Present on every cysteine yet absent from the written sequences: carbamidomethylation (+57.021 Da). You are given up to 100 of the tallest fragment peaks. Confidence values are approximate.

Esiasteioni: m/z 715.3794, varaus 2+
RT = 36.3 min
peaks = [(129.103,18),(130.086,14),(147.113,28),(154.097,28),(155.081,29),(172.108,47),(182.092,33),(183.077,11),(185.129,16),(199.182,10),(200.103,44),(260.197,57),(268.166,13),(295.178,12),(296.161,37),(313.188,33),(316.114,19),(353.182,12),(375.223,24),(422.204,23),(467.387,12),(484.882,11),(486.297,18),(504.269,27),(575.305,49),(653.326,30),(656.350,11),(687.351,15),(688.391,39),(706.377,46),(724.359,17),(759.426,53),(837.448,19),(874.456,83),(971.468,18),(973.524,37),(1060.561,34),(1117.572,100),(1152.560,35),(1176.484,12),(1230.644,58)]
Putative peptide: QALGSVDALAEDLK (prob. 0.99)
Modifications: none
Elemental formula: C61H104N16O23
Calculated monoisotopic mass: 1428.7460 Da
Intensity explained: 84%
Measured neutral mass: 1428.744 Da
Order not shown by the fragments: Q1-A2
What each peak is: 1117.572 (y11), 874.456 (y8), 1230.644 (y12), 260.197 (y2), 759.426 (y7), 575.305 (y5), 172.108 (a2), 706.377 (p-18^2), 200.103 (b2), 688.391 (y6), 973.524 (y9), 296.161 (b3-17), 1152.560 (b12-18), 1060.561 (y10), 182.092 (b2-18), 313.188 (b3), 653.326 (b7-18), 147.113 (y1), 504.269 (y4), 375.223 (y3), 316.114 (int AED), 837.448 (b9-18), 129.103 (y1-18), 724.359 (b8-18), 185.129 (int AL), 130.086 (y1-17), 353.182 (b4-17), 295.178 (b3-18), 183.077 (b2-17)

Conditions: Digested with trypsin. The instrument was Q Exactive HF, and the fragmentation method was HCD.